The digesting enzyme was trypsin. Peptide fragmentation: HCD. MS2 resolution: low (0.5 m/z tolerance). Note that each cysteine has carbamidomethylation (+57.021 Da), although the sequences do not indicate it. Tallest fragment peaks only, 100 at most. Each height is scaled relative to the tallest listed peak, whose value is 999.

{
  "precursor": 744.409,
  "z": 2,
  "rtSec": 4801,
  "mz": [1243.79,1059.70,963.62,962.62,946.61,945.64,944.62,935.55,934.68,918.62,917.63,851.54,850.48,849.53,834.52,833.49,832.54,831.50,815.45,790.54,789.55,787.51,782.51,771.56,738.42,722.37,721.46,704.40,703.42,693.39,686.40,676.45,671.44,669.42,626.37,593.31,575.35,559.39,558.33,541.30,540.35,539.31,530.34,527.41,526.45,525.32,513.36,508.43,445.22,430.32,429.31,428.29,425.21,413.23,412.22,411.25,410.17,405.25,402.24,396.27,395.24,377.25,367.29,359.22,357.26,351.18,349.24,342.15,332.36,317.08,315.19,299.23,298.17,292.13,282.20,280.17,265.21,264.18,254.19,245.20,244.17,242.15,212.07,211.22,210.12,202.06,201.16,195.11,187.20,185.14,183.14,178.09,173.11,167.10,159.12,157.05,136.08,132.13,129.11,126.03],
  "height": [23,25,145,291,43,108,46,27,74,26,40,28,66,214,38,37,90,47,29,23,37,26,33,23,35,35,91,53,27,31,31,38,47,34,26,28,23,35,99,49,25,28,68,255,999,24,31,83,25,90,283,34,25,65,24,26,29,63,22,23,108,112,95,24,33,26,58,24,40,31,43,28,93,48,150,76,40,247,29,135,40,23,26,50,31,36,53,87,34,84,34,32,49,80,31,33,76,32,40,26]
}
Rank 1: KDSNLYQLPPSLL
Confidence: 0.99
Competing matches: none
Mods: none
Formula: C68H110N16O21
Bond coverage: 10 of 12
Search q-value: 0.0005
Cleavage: one end was not made by the enzyme
Residues whose order the peaks leave open: K1-D2, S3-N4
Ions assigned:
| m/z | ion |
|---|---|
| 132.13 | y1 |
| 136.08 | imm(Y) |
| 244.17 | b2 |
| 245.20 | y2 |
| 332.36 | y3 |
| 428.29 | b4-NH3 |
| 429.31 | y4 |
| 430.32 | y4 13C |
| 445.22 | b4 |
| 508.43 | y5-H2O |
| 526.45 | y5 |
| 527.41 | y5 13C |
| 541.30 | b5-NH3 |
| 558.33 | b5 |
| 559.39 | b5 13C |
| 703.42 | b6-H2O |
| 704.40 | b6-NH3 |
| 721.46 | b6 |
| 722.37 | b6 13C |
| 831.50 | b7-H2O |
| 832.54 | b7-NH3 |
| 833.49 | b7-NH3 13C |
| 849.53 | b7 |
| 850.48 | b7 13C |
| 944.62 | b8-H2O |
| 945.64 | b8-NH3 |
| 946.61 | b8-NH3 13C |
| 962.62 | b8 |
| 963.62 | b8 13C |
| 1059.70 | b9 |
| 1243.79 | b11 |